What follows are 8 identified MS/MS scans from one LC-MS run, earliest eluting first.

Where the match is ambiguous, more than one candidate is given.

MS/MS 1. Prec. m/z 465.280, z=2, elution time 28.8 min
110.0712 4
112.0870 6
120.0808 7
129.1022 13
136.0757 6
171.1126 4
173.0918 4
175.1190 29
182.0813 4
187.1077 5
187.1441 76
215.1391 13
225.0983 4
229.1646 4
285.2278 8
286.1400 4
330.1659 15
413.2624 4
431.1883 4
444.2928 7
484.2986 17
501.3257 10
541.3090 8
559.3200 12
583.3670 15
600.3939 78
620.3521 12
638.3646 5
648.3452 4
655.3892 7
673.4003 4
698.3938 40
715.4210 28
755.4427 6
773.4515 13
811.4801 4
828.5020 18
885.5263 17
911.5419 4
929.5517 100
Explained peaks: {"175.1190": "y1", "501.3257": "y4", "600.3939": "y5", "715.4210": "y6", "828.5020": "y7", "215.1391": "b2", "330.1659": "b3", "755.4427": "b7", "413.2624": "y3-NH3", "484.2986": "y4-NH3", "583.3670": "y5-NH3", "698.3938": "y6-NH3", "811.4801": "y7-NH3", "187.1441": "a2", "929.5517": "p", "171.1126": "int VA", "286.1400": "int DVA", "112.0870": "imm(R-NH3)"}
Candidates, best first:
- TLDVAVRR (high, 99%)
Explained intensity: 75% | Source protein: Polyamine deacetylase HDAC10 (HDAC10, Q969S8) | Precursor neutral mass: 928.545 Da

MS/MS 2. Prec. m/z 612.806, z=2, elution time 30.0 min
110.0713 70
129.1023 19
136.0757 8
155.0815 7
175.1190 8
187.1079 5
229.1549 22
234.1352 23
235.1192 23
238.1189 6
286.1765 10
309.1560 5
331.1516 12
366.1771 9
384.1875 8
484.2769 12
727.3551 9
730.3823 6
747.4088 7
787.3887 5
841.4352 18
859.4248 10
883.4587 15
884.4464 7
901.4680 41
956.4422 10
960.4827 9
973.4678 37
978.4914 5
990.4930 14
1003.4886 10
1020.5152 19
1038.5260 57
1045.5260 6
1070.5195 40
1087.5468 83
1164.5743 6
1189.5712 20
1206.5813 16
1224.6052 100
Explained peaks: {"747.4088": "y5", "990.4930": "y7", "1087.5468": "y8", "235.1192": "b2", "1020.5152": "b8", "730.3823": "y5-NH3", "859.4248": "y6-NH3", "973.4678": "y7-NH3", "1070.5195": "y8-NH3", "331.1516": "b3-H2O", "1003.4886": "b8-NH3", "1224.6052": "p", "727.3551": "int PNEMVR", "110.0713": "imm(H)"}
Candidates, best first:
- HPNEMVRRW (high, 99%)
Explained intensity: 55% | Source protein: Probable helicase senataxin (SETX, Q7Z333) | Precursor neutral mass: 1223.597 Da

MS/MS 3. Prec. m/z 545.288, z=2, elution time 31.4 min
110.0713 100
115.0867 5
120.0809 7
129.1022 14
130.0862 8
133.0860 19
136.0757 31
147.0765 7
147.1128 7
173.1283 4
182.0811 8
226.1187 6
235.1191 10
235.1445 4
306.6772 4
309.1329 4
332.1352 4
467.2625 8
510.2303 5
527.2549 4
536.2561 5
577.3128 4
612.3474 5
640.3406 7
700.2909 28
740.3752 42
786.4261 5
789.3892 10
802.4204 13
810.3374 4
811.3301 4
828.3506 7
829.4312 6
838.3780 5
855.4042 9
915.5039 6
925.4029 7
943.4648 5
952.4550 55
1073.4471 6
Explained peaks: {"147.1128": "y1", "802.4204": "y6", "915.5039": "y7", "943.4648": "b8", "129.1022": "y1-H2O", "130.0862": "y1-NH3", "147.0765": "a2"}
Candidates, best first:
- SSLSRPWEK (fairly high, 90%)
Explained intensity: 12% | Source protein: Pleckstrin homology domain-containing family O member 1 (PLEKHO1, Q53GL0) | Precursor neutral mass: 1088.561 Da

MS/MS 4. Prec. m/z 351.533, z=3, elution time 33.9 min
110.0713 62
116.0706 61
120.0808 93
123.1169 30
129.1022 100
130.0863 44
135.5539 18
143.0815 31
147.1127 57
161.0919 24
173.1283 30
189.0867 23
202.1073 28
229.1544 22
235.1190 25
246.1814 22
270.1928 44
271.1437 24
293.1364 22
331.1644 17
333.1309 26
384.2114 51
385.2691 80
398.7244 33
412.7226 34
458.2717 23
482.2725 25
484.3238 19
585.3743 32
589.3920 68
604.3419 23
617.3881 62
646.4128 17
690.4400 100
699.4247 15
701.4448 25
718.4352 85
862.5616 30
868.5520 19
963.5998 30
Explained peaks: {"229.1544": "y2", "270.1928": "b2", "482.2725": "b4", "384.2114": "b6++", "412.7226": "b7++"}
Candidates, best first:
- RLPDERGPL (fairly high, 90%)
Explained intensity: 11% | Source protein: Insulin-like growth factor-binding protein 2 (IGFBP2, P18065) | Precursor neutral mass: 1051.577 Da

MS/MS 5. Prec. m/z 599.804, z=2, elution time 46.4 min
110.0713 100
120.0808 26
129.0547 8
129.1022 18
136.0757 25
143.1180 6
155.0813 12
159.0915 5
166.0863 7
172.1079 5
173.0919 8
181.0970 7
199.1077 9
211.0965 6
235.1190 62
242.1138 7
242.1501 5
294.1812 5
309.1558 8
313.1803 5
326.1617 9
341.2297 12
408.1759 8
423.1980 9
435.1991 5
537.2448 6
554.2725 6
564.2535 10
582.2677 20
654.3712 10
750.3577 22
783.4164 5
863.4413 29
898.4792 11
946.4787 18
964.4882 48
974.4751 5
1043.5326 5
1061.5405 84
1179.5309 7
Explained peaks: {"408.1759": "y3", "750.3577": "y5", "863.4413": "y6", "964.4882": "y7", "1061.5405": "y8", "235.1190": "b2", "946.4787": "y7-H2O", "1043.5326": "y8-H2O", "181.0970": "int PT-H2O", "199.1077": "int PT", "654.3712": "int PTLWR", "110.0713": "imm(H)", "136.0757": "imm(Y)", "159.0915": "imm(W)"}
Candidates, best first:
- HPTLWRPEY (high, 99%)
Explained intensity: 65% | Source protein: Glutamate--cysteine ligase catalytic subunit (GCLC, P48506) | Precursor neutral mass: 1197.593 Da

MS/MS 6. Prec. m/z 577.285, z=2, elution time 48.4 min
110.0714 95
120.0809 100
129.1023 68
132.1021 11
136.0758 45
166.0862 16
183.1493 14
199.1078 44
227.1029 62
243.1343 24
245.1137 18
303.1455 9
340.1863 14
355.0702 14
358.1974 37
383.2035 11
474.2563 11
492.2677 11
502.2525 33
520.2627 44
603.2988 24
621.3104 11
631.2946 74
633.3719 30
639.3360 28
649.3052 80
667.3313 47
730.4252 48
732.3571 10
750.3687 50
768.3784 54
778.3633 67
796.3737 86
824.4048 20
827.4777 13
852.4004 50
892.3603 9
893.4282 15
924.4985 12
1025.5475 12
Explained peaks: {"132.1021": "y1", "358.1974": "y3", "227.1029": "b2", "383.2035": "b3", "520.2627": "b4", "649.3052": "b5", "796.3737": "b6", "893.4282": "b7", "243.1343": "y2-H2O", "340.1863": "y3-H2O", "502.2525": "b4-H2O", "631.2946": "b5-H2O", "778.3633": "b6-H2O", "199.1078": "a2", "492.2677": "a4", "621.3104": "a5", "768.3784": "a6", "667.3313": "int PRHEF", "110.0714": "imm(H)", "120.0809": "imm(F)"}
Candidates, best first:
- EPRHEFPEL (high, 99%)
Explained intensity: 65% | Source protein: Protein unc-13 homolog D (UNC13D, Q70J99) | Precursor neutral mass: 1152.555 Da

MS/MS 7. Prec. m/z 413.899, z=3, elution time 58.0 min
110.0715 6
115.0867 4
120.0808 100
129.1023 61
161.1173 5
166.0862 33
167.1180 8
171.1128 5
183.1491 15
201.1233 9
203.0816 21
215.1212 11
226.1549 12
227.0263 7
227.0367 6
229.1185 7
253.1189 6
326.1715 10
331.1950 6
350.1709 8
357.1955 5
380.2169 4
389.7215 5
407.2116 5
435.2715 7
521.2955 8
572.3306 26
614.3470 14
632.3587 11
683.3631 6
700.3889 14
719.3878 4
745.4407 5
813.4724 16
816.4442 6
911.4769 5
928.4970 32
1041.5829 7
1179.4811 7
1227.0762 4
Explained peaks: {"166.0862": "y1", "435.2715": "y3", "572.3306": "y4", "700.3889": "y5", "813.4724": "y6", "928.4970": "y7", "1041.5829": "y8", "521.2955": "y8++", "380.2169": "y9+++", "683.3631": "y5-NH3", "911.4769": "y7-NH3", "171.1128": "a2", "201.1233": "int LD-CO", "229.1185": "int LD", "326.1715": "int PLD", "110.0715": "imm(H)", "120.0808": "imm(F)"}
Candidates, best first:
- TPLDLQHRLF (high, 99%)
Explained intensity: 56% | Source protein: Chitobiosyldiphosphodolichol beta-mannosyltransferase (ALG1, Q9BT22) | Precursor neutral mass: 1238.675 Da

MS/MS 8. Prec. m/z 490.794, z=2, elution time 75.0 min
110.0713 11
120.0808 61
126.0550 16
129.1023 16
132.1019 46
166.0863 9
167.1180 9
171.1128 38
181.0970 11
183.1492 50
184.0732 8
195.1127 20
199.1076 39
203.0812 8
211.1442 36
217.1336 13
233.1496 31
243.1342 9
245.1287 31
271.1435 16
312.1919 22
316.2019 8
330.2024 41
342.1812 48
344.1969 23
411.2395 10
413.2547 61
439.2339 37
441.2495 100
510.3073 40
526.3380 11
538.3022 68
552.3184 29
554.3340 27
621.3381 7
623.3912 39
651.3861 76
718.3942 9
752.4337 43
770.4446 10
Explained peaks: {"132.1019": "y1", "233.1496": "y2", "330.2024": "y3", "770.4446": "y7", "211.1442": "b2", "552.3184": "b5", "651.3861": "b6", "312.1919": "y3-H2O", "752.4337": "y7-H2O", "183.1492": "a2", "623.3912": "a6", "342.1812": "int PPF", "344.1969": "int PFV", "439.2339": "int PPPF", "441.2495": "int PPFV", "538.3022": "int PPPFV", "120.0808": "imm(F)"}
Candidates, best first:
- LPPPFVPTL (high, 99%)
Explained intensity: 64% | Source protein: Serine/threonine-protein kinase N1 (PKN1, Q16512) | Precursor neutral mass: 979.573 Da

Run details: organism=Homo sapiens. The spectra come from peptides that were not subjected to protease digestion. Acquisition instrument: orbitrap.